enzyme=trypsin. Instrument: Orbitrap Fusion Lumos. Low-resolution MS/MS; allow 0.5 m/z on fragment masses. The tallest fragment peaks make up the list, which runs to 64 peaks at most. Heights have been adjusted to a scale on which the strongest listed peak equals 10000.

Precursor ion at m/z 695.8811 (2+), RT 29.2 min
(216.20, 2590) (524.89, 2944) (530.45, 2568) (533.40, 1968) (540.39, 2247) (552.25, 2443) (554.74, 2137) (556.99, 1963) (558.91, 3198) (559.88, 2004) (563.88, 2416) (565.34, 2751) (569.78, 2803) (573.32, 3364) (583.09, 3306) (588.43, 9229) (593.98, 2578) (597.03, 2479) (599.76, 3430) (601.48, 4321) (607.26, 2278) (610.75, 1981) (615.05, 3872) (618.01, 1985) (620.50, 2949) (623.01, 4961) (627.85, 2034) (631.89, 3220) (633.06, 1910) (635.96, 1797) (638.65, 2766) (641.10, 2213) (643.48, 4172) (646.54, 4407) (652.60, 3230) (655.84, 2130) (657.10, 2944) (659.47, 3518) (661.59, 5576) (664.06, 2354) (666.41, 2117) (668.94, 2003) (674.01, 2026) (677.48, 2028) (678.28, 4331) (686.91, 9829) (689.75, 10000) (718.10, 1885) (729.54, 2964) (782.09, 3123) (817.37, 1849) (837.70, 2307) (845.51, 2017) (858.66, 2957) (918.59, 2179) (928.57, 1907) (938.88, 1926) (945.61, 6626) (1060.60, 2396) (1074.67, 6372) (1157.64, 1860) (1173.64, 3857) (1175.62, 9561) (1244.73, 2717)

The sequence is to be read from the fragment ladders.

With a charge of 2+, the precursor at m/z 695.8811 amounts to 1389.748 Da as a neutral molecule.

y series, read from the C-terminus, beginning at water plus a proton (19.018):
y 530.45: +511.43 = an unread stretch
y 601.48: +71.03 = A
y 729.54: +128.06 = K/Q
y 858.66: +129.12 = E
y 945.61: +86.95 = S
y 1074.67: +129.06 = E
y 1175.62: +100.95 = T
MH+ exceeds the last y ion by 215.13, corresponding to a gap, perhaps K/Q + S, or N + T

In the b series, reading runs from the N-terminus and begins at a proton (1.007):
b2 216.20: +215.19 = a gap, perhaps K/Q + S, or N + T
b 533.40: +317.20 = a gap, perhaps M + W
b 1060.60: +527.20 = an unread stretch
b 1173.64: +113.04 = L/I
b 1244.73: +71.09 = A
Last b -> MH+ - H2O (whole peptide): 128.01 = K/Q

b 1060.60 plus y 530.45 differs from the neutral mass plus two protons by 199.29 = a gap, perhaps A + K/Q

Combined: [215.19]TESE(K/Q)A[199.29]LA(K/Q). These steps give only the mass of each gap. L stands for leucine or isoleucine, which have the same mass.

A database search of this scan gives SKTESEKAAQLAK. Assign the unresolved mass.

The gap of 215.19 is SK, calculated 215.127.
The gap of 199.29 is AQ, calculated 199.096.
Its calculated mass is 1389.746 Da, and the precursor gives 1389.748.

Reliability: 99%
Ions assigned: [(216.20, "b2"), (530.45, "y5"), (533.40, "b5"), (588.43, "y11^2"), (601.48, "y6"), (623.01, "b12^2"), (652.60, "y12^2"), (686.91, "prec-H2O^2"), (729.54, "y7"), (858.66, "y8"), (928.57, "y9-NH3"), (945.61, "y9"), (1060.60, "b10"), (1074.67, "y10"), (1157.64, "y11-H2O"), (1173.64, "b11"), (1175.62, "y11"), (1244.73, "b12")]